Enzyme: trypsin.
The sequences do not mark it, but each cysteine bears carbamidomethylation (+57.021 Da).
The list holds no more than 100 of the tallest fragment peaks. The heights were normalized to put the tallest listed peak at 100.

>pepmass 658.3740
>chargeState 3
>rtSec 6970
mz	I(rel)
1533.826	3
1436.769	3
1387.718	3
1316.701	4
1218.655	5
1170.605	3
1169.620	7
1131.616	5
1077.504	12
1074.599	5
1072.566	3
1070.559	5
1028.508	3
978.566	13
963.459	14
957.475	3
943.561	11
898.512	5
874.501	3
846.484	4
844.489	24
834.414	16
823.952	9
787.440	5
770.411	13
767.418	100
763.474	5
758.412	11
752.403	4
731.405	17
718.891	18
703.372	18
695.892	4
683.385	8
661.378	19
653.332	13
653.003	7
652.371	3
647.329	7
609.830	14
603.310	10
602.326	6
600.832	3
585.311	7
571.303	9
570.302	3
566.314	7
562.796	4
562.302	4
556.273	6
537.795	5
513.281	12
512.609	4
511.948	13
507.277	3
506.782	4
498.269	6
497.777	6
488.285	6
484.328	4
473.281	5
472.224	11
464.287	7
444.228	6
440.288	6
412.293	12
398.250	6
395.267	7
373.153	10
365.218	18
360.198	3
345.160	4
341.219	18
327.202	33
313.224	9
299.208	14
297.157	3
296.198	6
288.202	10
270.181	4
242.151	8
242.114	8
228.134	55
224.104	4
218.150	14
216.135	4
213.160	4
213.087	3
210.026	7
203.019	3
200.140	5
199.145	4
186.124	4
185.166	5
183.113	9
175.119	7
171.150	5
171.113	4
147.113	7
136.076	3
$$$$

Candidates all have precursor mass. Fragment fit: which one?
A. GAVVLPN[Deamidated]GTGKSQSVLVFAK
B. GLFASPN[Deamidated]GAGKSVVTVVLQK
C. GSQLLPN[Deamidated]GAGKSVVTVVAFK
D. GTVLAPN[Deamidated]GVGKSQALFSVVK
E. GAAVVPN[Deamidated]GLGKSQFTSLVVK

Final answer: A, GAVVLPN[Deamidated]GTGKSQSVLVFAK. Matched b and y ion counts: 17 for A, 3 for B, 5 for C, 3 for D and 1 for E.

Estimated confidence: near certain
Peak assignments: 147.113 = y1, 183.113 = y3++, 200.140 = a3, 218.150 = y2, 228.134 = b3, 270.181 = internal-AVV, 299.208 = a4, 327.202 = b4, 365.218 = y3, 412.293 = a5, 440.288 = b5, 464.287 = y4, 556.273 = internal-PN[Deamidated]GTGK, 652.371 = b7, 661.378 = y13++, 718.891 = y14++, 758.412 = y15-H2O++, 763.474 = y7, 767.418 = y15++, 823.952 = y16++, 874.501 = y8-NH3, 978.566 = y9, 1436.769 = y14, 1533.826 = y15